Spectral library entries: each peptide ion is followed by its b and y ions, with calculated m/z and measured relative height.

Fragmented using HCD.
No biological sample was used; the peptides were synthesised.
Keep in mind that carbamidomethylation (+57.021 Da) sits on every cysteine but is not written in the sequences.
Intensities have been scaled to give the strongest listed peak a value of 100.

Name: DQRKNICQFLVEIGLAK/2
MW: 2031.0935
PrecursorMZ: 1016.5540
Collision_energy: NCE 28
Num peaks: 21
147.113 5 y(1)
218.150 7 y(2)
331.234 3 y(3)
388.255 13 y(4)
501.340 16 y(5)
630.382 9 y(6)
652.332 4 b(10)²⁺
701.867 6 b(11)²⁺
729.451 5 y(7)
755.416 3 b(6)
766.388 11 b(12)²⁺
822.930 8 b(13)²⁺
842.535 4 y(8)
851.441 21 b(14)²⁺
907.983 19 b(15)²⁺
943.501 19 b(16)²⁺
959.041 100 y(16)²⁺
1043.505 3 b(8)
1190.573 3 b(9)
1303.658 2 b(10)
1402.726 3 b(11)

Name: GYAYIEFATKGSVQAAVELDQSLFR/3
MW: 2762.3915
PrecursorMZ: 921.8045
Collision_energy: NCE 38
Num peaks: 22
175.119 42 y(1)
221.092 86 b(2)
292.129 100 b(3)
322.187 24 y(2)
435.271 11 y(3)
455.193 13 b(4)
522.303 19 y(4)
568.277 5 b(5)
650.362 99 y(5)
765.389 46 y(6)
878.473 53 y(7)
915.425 3 b(8)
1007.516 68 y(8)
1106.584 48 y(9)
1177.621 34 y(10)
1248.658 29 y(11)
1288.621 3 b(12)
1376.717 19 y(12)
1475.785 6 y(13)
1562.817 6 y(14)
1619.839 17 y(15)
1747.934 3 y(16)

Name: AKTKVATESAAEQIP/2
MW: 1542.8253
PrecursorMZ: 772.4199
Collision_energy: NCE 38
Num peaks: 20
116.071 100 y(1)
200.139 41 b(2)
229.155 33 y(2)
301.187 15 b(3)
415.243 7 b(8)²⁺
429.282 22 b(4)
458.759 27 b(9)²⁺
494.277 44 b(10)²⁺
528.350 32 b(5)
529.796 37 b(11)²⁺
594.317 35 b(12)²⁺
599.388 41 b(6)
658.346 23 b(13)²⁺
700.435 28 b(7)
829.478 38 b(8)
916.510 26 b(9)
987.547 59 b(10)
1058.584 77 b(11)
1187.627 71 b(12)
1315.685 38 b(13)

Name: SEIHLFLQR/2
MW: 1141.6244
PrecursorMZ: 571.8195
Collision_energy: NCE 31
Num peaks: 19
175.119 12 y(1)
217.082 36 b(2)
303.178 6 y(2)
330.166 2 b(3)
364.192 1 b(6)²⁺
407.240 100 y(6)²⁺
416.262 14 y(3)
463.782 34 y(7)²⁺
467.225 30 b(4)
528.303 4 y(8)²⁺
563.330 73 y(4)
580.309 16 b(5)
676.414 91 y(5)
727.377 6 b(6)
813.473 59 y(6)
840.461 3 b(7)
926.557 12 y(7)
968.520 2 b(8)
1055.600 1 y(8)

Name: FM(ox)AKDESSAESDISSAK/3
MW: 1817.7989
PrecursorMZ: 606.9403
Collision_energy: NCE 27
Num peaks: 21
147.113 21 y(1)
218.150 5 y(2)
295.111 12 b(2)
305.182 6 y(3)
392.214 30 y(4)
413.176 7 b(7)²⁺
456.692 13 b(8)²⁺
492.211 6 b(9)²⁺
505.298 16 y(5)
556.732 7 b(10)²⁺
609.270 5 b(5)
620.325 35 y(6)
707.357 100 y(7)
738.313 7 b(6)
762.855 15 y(15)²⁺
825.345 9 b(7)
836.400 63 y(8)
907.437 25 y(9)
912.377 9 b(8)
983.414 17 b(9)
994.469 21 y(10)

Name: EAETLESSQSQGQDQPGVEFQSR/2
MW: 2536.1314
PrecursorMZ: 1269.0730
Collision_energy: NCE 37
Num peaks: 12
175.119 23 y(1)
201.087 11 b(2)
262.151 18 y(2)
330.130 7 b(3)
390.210 17 y(3)
537.278 38 y(4)
544.261 10 b(5)
666.321 32 y(5)
822.410 15 y(7)
919.463 100 y(8)
1047.522 47 y(9)
1162.549 15 y(10)

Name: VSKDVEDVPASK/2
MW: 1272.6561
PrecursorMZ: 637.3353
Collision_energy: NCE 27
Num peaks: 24
147.113 10 y(1)
187.108 8 b(2)
234.145 17 y(2)
305.182 6 y(3)
315.203 9 b(3)
402.235 89 y(4)
430.230 31 b(4)
485.248 1 b(9)²⁺
501.303 43 y(5)
529.298 18 b(5)
544.285 100 y(10)²⁺
587.801 89 y(11)²⁺
616.330 18 y(6)
658.341 9 b(6)
745.373 43 y(7)
773.368 25 b(7)
844.441 39 y(8)
872.436 25 b(8)
959.468 76 y(9)
969.489 1 b(9)
1040.526 8 b(10)
1087.563 14 y(10)
1127.558 6 b(11)
1174.595 5 y(11)

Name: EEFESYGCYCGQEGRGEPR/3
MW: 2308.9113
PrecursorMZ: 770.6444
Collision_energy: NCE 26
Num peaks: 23
175.119 1 y(1)
259.092 22 b(2)
272.172 17 y(2)
336.183 2 y(6)²⁺
400.704 1 y(7)²⁺
401.214 1 y(3)
406.161 7 b(3)
458.236 1 y(4)
464.733 1 y(8)²⁺
493.244 8 y(9)²⁺
535.203 3 b(4)
573.259 9 y(10)²⁺
622.235 1 b(5)
654.791 15 y(11)²⁺
671.358 1 y(6)
734.806 18 y(12)²⁺
763.317 100 y(13)²⁺
785.299 1 b(6)
844.849 48 y(14)²⁺
888.365 80 y(15)²⁺
952.886 28 y(16)²⁺
1026.420 28 y(17)²⁺
1090.942 1 y(18)²⁺

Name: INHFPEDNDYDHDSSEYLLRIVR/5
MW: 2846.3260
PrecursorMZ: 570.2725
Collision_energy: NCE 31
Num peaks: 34
175.119 21 y(1)
228.134 6 b(2)
256.634 4 b(4)²⁺
274.187 2 y(2)
305.161 11 b(5)²⁺
311.540 2 y(7)³⁺
328.732 3 y(5)²⁺
365.193 66 b(3)
369.682 18 b(6)²⁺
385.274 7 y(6)²⁺
387.271 3 y(3)
427.196 17 b(7)²⁺
466.806 35 y(7)²⁺
496.604 55 y(12)³⁺
512.262 65 b(4)
531.327 8 y(8)²⁺
534.946 34 y(13)³⁺
574.843 15 y(9)²⁺
589.300 66 y(14)³⁺
618.359 60 y(10)²⁺
627.643 66 y(15)³⁺
665.657 100 y(16)³⁺
703.999 80 y(17)³⁺
738.357 8 b(6)
744.402 52 y(12)²⁺
747.014 17 y(18)³⁺
779.365 59 y(19)³⁺
801.915 26 y(13)²⁺
828.387 16 y(20)³⁺
853.384 6 b(7)
883.447 16 y(14)²⁺
940.961 6 y(15)²⁺
997.982 4 y(16)²⁺
1120.017 6 y(18)²⁺

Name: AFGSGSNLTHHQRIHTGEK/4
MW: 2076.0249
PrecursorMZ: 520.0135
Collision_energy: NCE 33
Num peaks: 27
147.113 26 y(1)
167.092 6 y(3)²⁺
219.113 32 b(2)
276.134 4 b(3)
333.177 9 y(3)
434.225 17 y(4)
484.767 8 y(8)²⁺
524.278 6 y(13)³⁺
548.610 5 b(15)³⁺
553.289 40 y(14)³⁺
553.297 40 y(9)²⁺
571.283 14 y(5)
572.296 45 y(15)³⁺
601.300 49 b(17)³⁺
601.307 49 y(16)³⁺
620.314 100 y(17)³⁺
621.826 32 y(10)²⁺
644.314 5 b(18)³⁺
669.337 8 y(18)³⁺
672.350 54 y(11)²⁺
728.892 25 y(12)²⁺
785.914 33 y(13)²⁺
829.430 23 y(14)²⁺
857.940 61 y(15)²⁺
901.446 5 b(17)²⁺
901.456 5 y(16)²⁺
929.967 6 y(17)²⁺

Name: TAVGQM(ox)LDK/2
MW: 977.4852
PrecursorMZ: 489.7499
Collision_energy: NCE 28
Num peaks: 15
147.113 13 y(1)
173.092 97 b(2)
262.140 6 y(2)
272.160 15 b(3)
325.663 3 y(5)²⁺
375.224 3 y(3)
403.707 60 y(7)²⁺
439.226 8 y(8)²⁺
457.241 42 b(5)
522.259 6 y(4)
650.318 10 y(5)
707.339 100 y(6)
806.408 95 y(7)
832.387 3 b(8)
877.445 8 y(8)

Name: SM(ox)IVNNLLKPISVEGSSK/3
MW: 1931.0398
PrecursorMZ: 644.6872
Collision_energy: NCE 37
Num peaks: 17
147.113 51 y(1)
234.145 24 y(2)
235.075 75 b(2)
348.159 21 b(3)
378.198 25 y(4)
452.243 12 y(9)²⁺
507.241 26 y(5)
516.290 9 y(10)²⁺
606.309 8 y(6)
675.313 8 b(6)
693.341 46 y(7)
743.417 12 y(14)²⁺
792.951 10 y(15)²⁺
806.425 10 y(8)
903.478 100 y(9)
1031.573 29 y(10)
1144.657 14 y(11)

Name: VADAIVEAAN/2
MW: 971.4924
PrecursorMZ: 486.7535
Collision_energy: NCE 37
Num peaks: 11
133.061 100 y(1)
171.113 15 b(2)
204.098 18 y(2)
275.135 3 y(3)
286.140 24 b(3)
357.177 26 b(4)
404.178 2 y(4)
470.261 16 b(5)
503.246 1 y(5)
569.329 5 b(6)
698.372 3 b(7)

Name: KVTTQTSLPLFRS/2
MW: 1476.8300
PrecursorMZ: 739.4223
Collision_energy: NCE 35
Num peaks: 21
106.050 1 y(1)
228.171 27 b(2)
262.151 11 y(2)
329.218 17 b(3)
409.219 11 y(3)
430.266 5 b(4)
522.303 8 y(4)
558.325 5 b(5)
619.356 100 y(5)
659.372 3 b(6)
686.901 5 b(12)²⁺
732.440 25 y(6)
746.404 2 b(7)
819.472 49 y(7)
859.488 6 b(8)
920.520 79 y(8)
1048.579 41 y(9)
1069.625 2 b(10)
1149.626 43 y(10)
1250.674 89 y(11)
1349.742 22 y(12)